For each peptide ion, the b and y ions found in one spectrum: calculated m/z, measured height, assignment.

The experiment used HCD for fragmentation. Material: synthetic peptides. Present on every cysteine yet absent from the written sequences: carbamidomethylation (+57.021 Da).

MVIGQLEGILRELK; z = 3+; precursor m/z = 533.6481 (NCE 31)
147.113	4	y1
231.116	25	b2
260.197	6	y2
344.200	1	b3
535.832	6	y9++
545.341	3	y4
599.861	6	y10++
628.372	51	y11++
658.425	5	y5
684.914	100	y12++
734.448	20	y13++
771.509	1	y6
828.530	12	y7
957.573	9	y8
1070.657	6	y9
1255.737	2	y11

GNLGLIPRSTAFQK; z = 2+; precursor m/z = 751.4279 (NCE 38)
147.113	39	y1
172.072	100	b2
275.171	11	y2
285.156	23	b3
342.177	30	b4
422.240	12	y3
455.261	19	b5
467.759	5	y8++
493.277	3	y4
524.301	2	y9++
568.345	3	b6
594.325	2	y5
609.354	5	y11++
665.896	4	y12++
678.375	3	b13++
681.357	4	y6
821.499	3	b8
837.458	3	y7
908.531	2	b9
934.510	99	y8
1009.579	6	b10
1047.595	34	y9
1080.616	21	b11
1160.679	13	y10
1217.700	55	y11
1227.684	24	b12
1330.784	7	y12
1355.743	10	b13

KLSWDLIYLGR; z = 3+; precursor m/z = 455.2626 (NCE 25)
175.119	2	y1
232.140	15	y2
254.648	14	y4++
311.190	5	y5++
315.666	2	b5++
345.224	26	y3
372.208	2	b6++
428.750	1	b7++
508.288	100	y4
621.372	16	y5
630.325	21	b5
734.456	1	y6
743.409	52	b6
856.493	14	b7
1019.556	3	b8

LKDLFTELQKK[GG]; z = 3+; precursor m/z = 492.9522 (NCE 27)
242.186	28	b2
259.158	5	y3++
261.156	59	y1
309.186	4	b5++
315.700	24	y4++
357.213	14	b3
359.710	16	b6++
380.222	3	y5++
389.251	48	y2
424.232	22	b7++
430.745	13	y6++
480.774	6	b8++
504.280	27	y7++
517.309	83	y3
617.366	44	b5
618.335	31	y9++
630.393	100	y4
718.413	32	b6
759.436	49	y5
847.456	79	b7
860.484	25	y6
960.540	8	b8
1007.552	5	y7
1088.599	4	b9

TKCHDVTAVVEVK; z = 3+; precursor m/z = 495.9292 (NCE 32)
147.113	40	y1
230.150	8	b2
237.650	2	y4++
246.181	77	y2
264.123	8	b4++
287.184	4	y5++
321.637	100	b5++
371.171	36	b6++
373.226	2	y7++
375.224	21	y3
390.181	7	b3
421.695	21	b7++
457.213	38	b8++
474.292	58	y4
506.748	39	b9++
527.240	8	b4
548.803	5	y10++
556.282	13	b10++
573.361	48	y5
620.803	9	b11++
628.819	21	y11++
642.266	40	b5
644.398	55	y6
692.866	7	y12++
741.335	15	b6
745.445	63	y7
842.383	3	b7
844.514	10	y8
913.420	13	b8
959.541	8	y9
1012.488	12	b9
1111.556	3	b10
1240.599	2	b11

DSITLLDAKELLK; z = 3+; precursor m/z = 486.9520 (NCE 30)
147.113	31	y1
187.144	56	y3++
203.066	30	b2
260.197	9	y2
316.150	2	b3
351.231	18	y6++
373.281	3	y3
408.745	10	y7++
417.198	2	b4
465.287	41	y8++
502.324	10	y4
521.829	34	y9++
572.353	100	y10++
628.895	29	y11++
630.419	8	y5
672.411	3	y12++
701.456	20	y6
816.483	46	y7
929.567	54	y8
1042.651	9	y9

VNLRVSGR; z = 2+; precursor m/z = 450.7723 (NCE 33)
175.119	61	y1
214.119	87	b2
232.140	11	y2
287.675	9	y5++
319.172	48	y3
327.203	10	b3
344.217	40	y6++
401.238	26	y7++
418.241	100	y4
483.304	26	b4
574.342	3	y5
582.372	7	b5
669.404	11	b6
687.426	4	y6
726.426	32	b7
801.469	2	y7

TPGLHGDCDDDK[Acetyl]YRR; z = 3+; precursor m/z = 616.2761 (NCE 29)
175.119	10	y1
199.108	14	b2
256.129	21	b3
332.698	35	y4++
369.213	6	b4
390.212	31	y5++
447.725	32	y6++
506.272	5	b5
585.254	31	y8++
642.767	8	y9++
664.389	5	y4
671.278	74	y10++
678.321	3	b7
739.807	100	y11++
779.416	3	y5
796.350	24	y12++
824.860	71	y13++
873.387	9	y14++
953.378	3	b9
1068.405	3	b10

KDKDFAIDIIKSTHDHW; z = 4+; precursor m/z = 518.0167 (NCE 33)
205.097	96	y1
244.129	20	b2
297.625	5	y4++
317.663	5	b5++
342.156	47	y2
348.148	4	y5++
353.182	15	b6++
372.224	7	b3
379.533	2	y9+++
387.217	44	b10+++
391.664	9	y6++
409.724	7	b7++
417.875	7	y10+++
455.570	7	y11+++
455.712	35	y7++
457.183	16	y3
467.237	31	b8++
479.249	4	y12+++
487.251	11	b4
512.254	51	y8++
523.779	4	b9++
568.796	31	y9++
594.242	9	y4
622.323	4	b16+++
626.309	100	y10++
634.320	11	b5
647.655	7	y16+++
682.852	33	y11++
695.290	11	y5
705.357	44	b6
718.370	11	y12++
782.322	51	y6
818.441	7	b7
849.418	4	y14++
864.452	5	b15++
910.417	35	y7
933.468	11	b8
1023.501	13	y8
1046.552	5	b9

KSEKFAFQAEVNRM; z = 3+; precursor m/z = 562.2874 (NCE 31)
150.058	4	y1
173.092	4	b3++
216.134	2	b2
260.139	2	y4++
306.159	4	y2
345.177	7	b3
360.179	3	y6++
419.727	11	b7++
420.202	25	y3
424.208	4	y7++
473.272	7	b4
483.756	11	b8++
497.742	3	y8++
519.271	53	y4
583.796	5	b10++
620.340	4	b5
633.330	1	b11++
648.313	55	y5
670.843	7	y11++
691.377	9	b6
719.350	100	y6
735.364	5	y12++
778.880	33	y13++
838.446	11	b7
847.409	24	y7
966.504	2	b8
994.477	8	y8
1065.515	6	y9
1212.583	6	y10

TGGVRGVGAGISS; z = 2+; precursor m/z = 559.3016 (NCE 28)
106.050	7	y1
159.076	2	b2
193.082	100	y2
216.098	2	b3
306.166	3	y3
315.166	1	b4
363.187	2	y4
378.212	2	b9++
406.722	17	b10++
463.264	16	b11++
471.267	4	b5
491.246	3	y6
506.780	32	b12++
627.357	10	b7
684.379	3	b8
755.416	12	b9
803.437	2	y9
812.437	54	b10
925.521	55	b11
1012.553	1	b12

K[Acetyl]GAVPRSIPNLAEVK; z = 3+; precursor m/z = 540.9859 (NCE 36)
147.113	50	y1
228.134	35	b2
246.181	62	y2
299.171	67	b3
326.200	7	b6++
369.716	11	b7++
375.224	10	y3
385.724	8	y7++
398.240	9	b4
426.259	13	b8++
446.261	15	y4
474.785	13	b9++
531.806	46	b10++
559.345	8	y5
588.348	16	b11++
612.359	43	y11++
623.867	4	b12++
651.394	1	b6
661.893	15	y12++
673.388	11	y6
697.412	39	y13++
725.922	100	y14++
738.426	18	b7
770.441	37	y7
851.510	41	b8
948.562	5	b9
970.557	4	y9
1062.605	29	b10
1223.711	3	y11
1375.769	2	b13

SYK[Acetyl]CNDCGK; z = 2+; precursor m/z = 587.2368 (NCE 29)
147.113	49	y1
204.134	7	y2
251.103	19	b2
364.165	19	y3
421.208	34	b3
462.189	81	y7++
479.192	7	y4
543.721	19	y8++
593.235	26	y5
753.265	100	y6
923.371	82	y7